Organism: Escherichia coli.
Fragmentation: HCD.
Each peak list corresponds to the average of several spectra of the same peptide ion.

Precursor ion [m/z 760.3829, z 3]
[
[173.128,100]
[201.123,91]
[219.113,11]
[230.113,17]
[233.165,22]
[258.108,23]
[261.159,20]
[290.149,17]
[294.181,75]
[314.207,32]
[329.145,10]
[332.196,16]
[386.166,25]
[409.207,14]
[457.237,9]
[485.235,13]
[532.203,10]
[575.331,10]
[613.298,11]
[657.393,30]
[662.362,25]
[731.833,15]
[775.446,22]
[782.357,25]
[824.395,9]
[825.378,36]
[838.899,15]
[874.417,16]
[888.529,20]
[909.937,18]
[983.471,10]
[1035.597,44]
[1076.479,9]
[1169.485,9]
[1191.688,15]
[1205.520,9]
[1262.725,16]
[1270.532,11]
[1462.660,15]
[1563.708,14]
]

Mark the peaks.
  173.128 a2
  201.123 b2
  219.113 internal FA
  233.165 internal LF-CO
  261.159 internal LF
  290.149 internal FAA
  294.181 y2
  314.207 b3
  332.196 internal LFA
  409.207 y3
  532.203 internal PDGFN(deam)
  613.298 y5
  731.833 y13++
  782.357 y14++
  825.378 y7
  838.899 y15++
  874.417 y16++
  909.937 y17++
  983.471 y18++
  1076.479 y9
  1205.520 y10
  1462.660 y13
  1563.708 y14

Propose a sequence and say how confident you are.
#1 TVLFAALTGSLENHPDGFN(deam)FK	0.99

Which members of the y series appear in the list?
y2, y3, y5, y7, y9, y10, y13, y14, y15, y16, y17 and y18.

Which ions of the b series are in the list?
b2 and b3.

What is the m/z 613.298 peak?
The ion at m/z 613.298 is y5, corresponding to the last 5 residues (GFNFK), charge 1+.